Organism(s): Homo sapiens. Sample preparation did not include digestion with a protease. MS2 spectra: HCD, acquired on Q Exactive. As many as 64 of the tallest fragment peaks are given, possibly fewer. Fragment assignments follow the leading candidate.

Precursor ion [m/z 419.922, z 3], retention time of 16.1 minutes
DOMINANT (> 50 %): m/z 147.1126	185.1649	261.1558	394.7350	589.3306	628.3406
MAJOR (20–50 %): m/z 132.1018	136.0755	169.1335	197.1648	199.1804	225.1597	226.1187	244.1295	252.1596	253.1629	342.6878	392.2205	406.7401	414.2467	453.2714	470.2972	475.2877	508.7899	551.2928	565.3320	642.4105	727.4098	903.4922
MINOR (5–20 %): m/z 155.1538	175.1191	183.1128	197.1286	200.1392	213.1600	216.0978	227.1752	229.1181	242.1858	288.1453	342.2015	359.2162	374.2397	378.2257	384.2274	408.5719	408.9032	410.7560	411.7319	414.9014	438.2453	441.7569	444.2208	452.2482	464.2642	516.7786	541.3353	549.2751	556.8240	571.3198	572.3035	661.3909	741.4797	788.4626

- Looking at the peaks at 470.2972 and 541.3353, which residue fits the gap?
  With a residue mass of 71.0371, alanine (A) matches the gap of 71.0381.

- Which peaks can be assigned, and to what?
  394.7350 = y7^2+ | 147.1126 = y1 | 589.3306 = y5 | 261.1558 = y2 | 414.2467 = p-NH3^3+ | 470.2972 = b4 | 565.3320 = y10^2+ | 199.1804 = int LL-CO | 508.7899 = y9^2+ | 475.2877 = y4 | 453.2714 = b4-NH3 | 903.4922 = y8 | 225.1597 = b2-NH3 | 169.1335 = b3-H2O^2+ | 244.1295 = y2-NH3 | 200.1392 = int AK | 374.2397 = y3 | 572.3035 = y5-NH3 | 359.2162 = y6^2+ | 541.3353 = b5 | 342.2015 = int LLD | 452.2482 = y8^2+ | 556.8240 = y10-NH3^2+ | 216.0978 = int NT | 227.1752 = int LL | 571.3198 = y5-H2O | 242.1858 = b2 | 229.1181 = int LD | 788.4626 = y7

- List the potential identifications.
  KLLDAKNTINK
Probability: 99%